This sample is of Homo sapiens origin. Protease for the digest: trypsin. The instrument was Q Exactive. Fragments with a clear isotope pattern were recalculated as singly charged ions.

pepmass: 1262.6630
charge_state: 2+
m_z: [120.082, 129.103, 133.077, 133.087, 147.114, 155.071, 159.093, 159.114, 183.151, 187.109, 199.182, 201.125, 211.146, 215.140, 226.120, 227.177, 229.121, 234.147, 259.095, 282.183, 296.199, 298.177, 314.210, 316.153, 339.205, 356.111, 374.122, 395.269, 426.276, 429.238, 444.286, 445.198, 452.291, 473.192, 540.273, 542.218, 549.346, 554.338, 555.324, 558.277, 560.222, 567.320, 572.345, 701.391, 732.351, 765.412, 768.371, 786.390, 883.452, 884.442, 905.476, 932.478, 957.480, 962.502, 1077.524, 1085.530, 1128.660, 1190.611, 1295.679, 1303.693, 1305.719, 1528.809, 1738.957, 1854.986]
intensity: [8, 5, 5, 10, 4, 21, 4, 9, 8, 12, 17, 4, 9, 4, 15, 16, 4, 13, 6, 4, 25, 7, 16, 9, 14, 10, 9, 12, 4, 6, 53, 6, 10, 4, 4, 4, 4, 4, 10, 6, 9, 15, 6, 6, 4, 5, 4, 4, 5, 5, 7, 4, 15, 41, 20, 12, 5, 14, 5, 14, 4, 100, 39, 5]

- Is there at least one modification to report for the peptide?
  Negative.

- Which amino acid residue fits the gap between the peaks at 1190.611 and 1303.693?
  With a residue mass of 113.084, leucine or isoleucine (L/I) matches the gap of 113.082.

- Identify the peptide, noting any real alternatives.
  IISVEEDPLPQLLDGGFEQPLSK, secure

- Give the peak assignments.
  y1: 147.11
y2: 234.15
y4: 444.29
y5: 572.35
y6: 701.39
y8: 905.48
y9: 962.50
y10: 1077.52
y11: 1190.61
y12: 1303.69
y14: 1528.81
y16: 1738.96
b2: 227.18
b3: 314.21
b7: 786.39
b8: 883.45
y1-18: 129.10
y4-18: 426.28
y5-18: 554.34
y5-17: 555.32
b3-18: 296.20
b4-18: 395.27
b7-18: 768.37
a2: 199.18
int(SV-28): 159.11
int(PL-28): 183.15
int(SV): 187.11
int(IS): 201.13
int(PL): 211.15
int(PQ): 226.12
int(VE): 229.12
int(EE): 259.10
int(PLS): 298.18
int(SVE): 316.15
int(LPQ): 339.21
int(EED-18): 356.11
int(EED): 374.12
int(ISVE): 429.24
int(SVEE): 445.20
int(LPQL): 452.29
int(VEED): 473.19
int(PLPQL): 549.35
int(PQLLD): 567.32
Imm-F: 120.08